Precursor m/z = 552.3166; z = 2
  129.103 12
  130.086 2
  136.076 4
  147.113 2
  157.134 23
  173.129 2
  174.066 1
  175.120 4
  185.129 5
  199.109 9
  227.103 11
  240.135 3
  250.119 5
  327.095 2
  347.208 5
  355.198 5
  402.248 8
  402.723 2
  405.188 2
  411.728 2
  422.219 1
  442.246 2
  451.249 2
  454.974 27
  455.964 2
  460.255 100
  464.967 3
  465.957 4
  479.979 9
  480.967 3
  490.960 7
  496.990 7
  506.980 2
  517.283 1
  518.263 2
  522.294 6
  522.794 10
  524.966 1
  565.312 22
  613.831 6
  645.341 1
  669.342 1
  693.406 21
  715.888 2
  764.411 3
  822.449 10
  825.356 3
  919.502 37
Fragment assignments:
175.120 y1
402.248 y4
565.312 y5
693.406 y6
347.208 y6++
822.449 y7
411.728 y7++
919.502 y8
460.255 y8++
185.129 b2
402.723 y7-H2O++
451.249 y8-H2O++
522.294 b5-NH3
157.134 a2
199.109 internal PE-CO
227.103 internal PE
355.198 internal PEK
518.263 internal PEKY
136.076 immonium Y
Likeliest peptide: AIPEKYGAVR
How sure: almost certain, 99%
Chemical formula: C50H82N14O14
Monoisotopic mass: 1102.6135 Da
Precursor error: +4.7 ppm
Explained intensity: 68%
Cleavages seen: 6 of 9
Protein's organism: Homo sapiens
Stretches of unproven order: A1-I2, G7-V9

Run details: The sample was prepared from Homo sapiens. Proteolysis: trypsin. Dissociation method: HCD.